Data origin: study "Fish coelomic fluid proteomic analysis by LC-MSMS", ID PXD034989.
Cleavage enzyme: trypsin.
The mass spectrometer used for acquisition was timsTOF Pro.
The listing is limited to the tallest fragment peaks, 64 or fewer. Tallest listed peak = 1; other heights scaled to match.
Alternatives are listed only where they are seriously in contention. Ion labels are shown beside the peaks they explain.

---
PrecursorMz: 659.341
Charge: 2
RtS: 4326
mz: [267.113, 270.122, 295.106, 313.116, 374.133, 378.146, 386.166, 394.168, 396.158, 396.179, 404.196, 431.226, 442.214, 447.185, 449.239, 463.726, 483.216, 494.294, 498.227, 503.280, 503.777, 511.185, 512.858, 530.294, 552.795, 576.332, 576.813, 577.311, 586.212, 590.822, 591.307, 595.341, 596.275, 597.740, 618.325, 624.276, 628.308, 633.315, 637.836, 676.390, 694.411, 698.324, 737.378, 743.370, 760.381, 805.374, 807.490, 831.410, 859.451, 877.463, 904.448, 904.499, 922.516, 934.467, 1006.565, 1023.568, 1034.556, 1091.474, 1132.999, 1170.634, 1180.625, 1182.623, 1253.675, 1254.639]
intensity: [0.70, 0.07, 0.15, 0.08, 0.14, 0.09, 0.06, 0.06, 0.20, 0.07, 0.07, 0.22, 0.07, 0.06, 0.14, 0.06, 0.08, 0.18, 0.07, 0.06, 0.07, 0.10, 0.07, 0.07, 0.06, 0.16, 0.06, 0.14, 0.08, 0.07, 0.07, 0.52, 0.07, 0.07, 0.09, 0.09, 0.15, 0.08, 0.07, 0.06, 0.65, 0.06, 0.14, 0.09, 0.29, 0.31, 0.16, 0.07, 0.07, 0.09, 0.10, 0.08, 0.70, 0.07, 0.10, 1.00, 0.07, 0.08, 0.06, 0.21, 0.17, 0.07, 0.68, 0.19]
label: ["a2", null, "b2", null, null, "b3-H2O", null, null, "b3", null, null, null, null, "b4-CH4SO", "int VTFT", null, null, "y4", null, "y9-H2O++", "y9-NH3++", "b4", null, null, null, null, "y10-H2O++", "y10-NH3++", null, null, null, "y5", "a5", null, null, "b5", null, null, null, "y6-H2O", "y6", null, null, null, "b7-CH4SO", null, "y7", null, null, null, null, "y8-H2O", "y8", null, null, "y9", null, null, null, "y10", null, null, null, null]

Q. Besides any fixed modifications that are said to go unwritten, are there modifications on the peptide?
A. Yes, as follows: oxidation on M1.

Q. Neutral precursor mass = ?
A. 1316.667 Da, where the mass equals 2 times (m/z − 1.00728).

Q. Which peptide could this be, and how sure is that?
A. M[+15.9949]FTDIVTFTVK
Probability correct: 0.99

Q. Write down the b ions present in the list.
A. b2, b3, b4 and b5.

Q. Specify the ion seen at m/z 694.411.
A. The signal at m/z 694.411 is annotated y6: the last 6 residues (VTFTVK), charge 1+.

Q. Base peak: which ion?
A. The peak at m/z 1023.568 is assigned to y9, which represents the last 9 residues (TDIVTFTVK), charge 1+.